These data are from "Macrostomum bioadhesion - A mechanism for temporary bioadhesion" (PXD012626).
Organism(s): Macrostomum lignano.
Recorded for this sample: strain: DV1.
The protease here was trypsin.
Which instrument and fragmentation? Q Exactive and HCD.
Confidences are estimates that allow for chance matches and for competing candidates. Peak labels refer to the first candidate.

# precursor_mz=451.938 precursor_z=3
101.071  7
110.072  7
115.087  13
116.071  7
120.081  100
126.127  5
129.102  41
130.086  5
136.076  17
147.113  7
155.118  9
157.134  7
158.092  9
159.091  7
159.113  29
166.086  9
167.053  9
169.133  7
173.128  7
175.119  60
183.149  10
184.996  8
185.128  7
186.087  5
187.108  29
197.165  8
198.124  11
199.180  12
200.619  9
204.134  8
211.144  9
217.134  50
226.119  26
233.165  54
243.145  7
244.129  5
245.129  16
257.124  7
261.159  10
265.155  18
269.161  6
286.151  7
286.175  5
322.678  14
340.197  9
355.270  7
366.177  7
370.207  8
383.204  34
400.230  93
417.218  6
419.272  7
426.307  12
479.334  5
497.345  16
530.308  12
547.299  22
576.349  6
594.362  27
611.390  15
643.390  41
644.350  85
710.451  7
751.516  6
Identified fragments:
175.119: y1
400.230: y3
200.619: y3(2+)
547.299: y4
644.350: y5
322.678: y5(2+)
355.270: b3
426.307: b4
497.345: b5
611.390: b6
710.451: b7
158.092: y1-17
286.151: y2-17
383.204: y3-17
169.133: b3-18(2+)
479.334: b5-18
594.362: b6-17
157.134: int(LA-28)
185.128: int(LA)
186.087: int(AN)
198.124: int(PQ-28)
217.134: int(PF-28)
226.119: int(PQ)
245.129: int(PF)
257.124: int(AAN)
370.207: int(LAAN)
101.071: Imm-Q
120.081: Imm-F
Candidate sequences:
#1 KLLAANVPFPQR, very high
Mods: none
Share of listed intensity explained: 60%
Backbone bonds with an ion: 8 of 11
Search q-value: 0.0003
Measured neutral mass: 1352.792 Da
Order not fixed by the main ion series: K1-L3, P10-Q11